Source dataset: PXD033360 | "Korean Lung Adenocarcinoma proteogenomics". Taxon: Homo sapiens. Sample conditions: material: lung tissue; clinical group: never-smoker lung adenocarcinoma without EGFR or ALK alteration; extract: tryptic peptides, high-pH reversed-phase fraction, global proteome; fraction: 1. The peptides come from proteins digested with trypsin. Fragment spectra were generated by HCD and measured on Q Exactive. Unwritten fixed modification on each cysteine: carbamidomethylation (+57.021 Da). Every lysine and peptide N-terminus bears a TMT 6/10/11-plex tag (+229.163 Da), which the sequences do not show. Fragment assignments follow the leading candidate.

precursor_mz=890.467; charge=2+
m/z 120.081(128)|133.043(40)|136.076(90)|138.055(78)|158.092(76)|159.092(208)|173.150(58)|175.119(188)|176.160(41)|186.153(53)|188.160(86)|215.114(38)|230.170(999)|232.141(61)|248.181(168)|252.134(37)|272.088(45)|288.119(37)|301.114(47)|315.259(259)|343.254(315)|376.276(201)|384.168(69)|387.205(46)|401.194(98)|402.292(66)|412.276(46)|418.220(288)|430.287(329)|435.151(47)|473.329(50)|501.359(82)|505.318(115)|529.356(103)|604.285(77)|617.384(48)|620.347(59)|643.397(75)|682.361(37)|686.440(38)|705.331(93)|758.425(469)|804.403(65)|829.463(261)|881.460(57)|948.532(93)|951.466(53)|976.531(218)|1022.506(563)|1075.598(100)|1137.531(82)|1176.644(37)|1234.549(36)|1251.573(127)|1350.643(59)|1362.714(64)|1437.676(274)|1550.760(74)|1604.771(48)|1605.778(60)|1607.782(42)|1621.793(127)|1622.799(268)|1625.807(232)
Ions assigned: 175.119 [y1+ +R], 232.141 [y2+ +G], 418.220 [y3+ +W], 604.285 [y5+ +GE], 705.331 [y6+ +T], 804.403 [y7+ +V], 951.466 [y8+ +F], 1022.506 [y9+ +A], 1137.531 [y10+ +D], 1251.573 [y11+ +N], 1350.643 [y12+ +V], 1437.676 [y13+ +S], 343.254 [b1+ +L], 430.287 [b2+ +S], 529.356 [b3+ +V], 643.397 [b4+ +N], 758.425 [b5+ +D], 829.463 [b6+ +A], 976.531 [b7+ +F], 1075.598 [b8+ +V], 1176.644 [b9+ +T], 1362.714 [b11+ +GE], 158.092 [y1-NH3+], 215.114 [y2-NH3+], 401.194 [y3-NH3+], 1234.549 [y11-NH3+], 412.276 [b2-H2O+], 315.259 [a1+], 402.292 [a2+], 501.359 [a3+], 948.532 [a7+], 881.460 [p-H2O++], 288.119 [internal TGE], 301.114 [internal NDA], 120.081 [imm(F)], 159.092 [imm(W)], 230.170 [tag ion]
Sequence: LSVNDAFVTGEWGR
Est. probability: 0.99
Could also be: none
Modifications: only the fixed ones; Calculated mass: 1778.9154 Da; Matched intensity: 73%; Bond coverage: 12 of 13; From protein: Peroxiredoxin-5, mitochondrial (PRDX5, P30044); Position in protein: 126-139; Termini: one end was not made by the enzyme; Residues the ladder does not order: G10-E11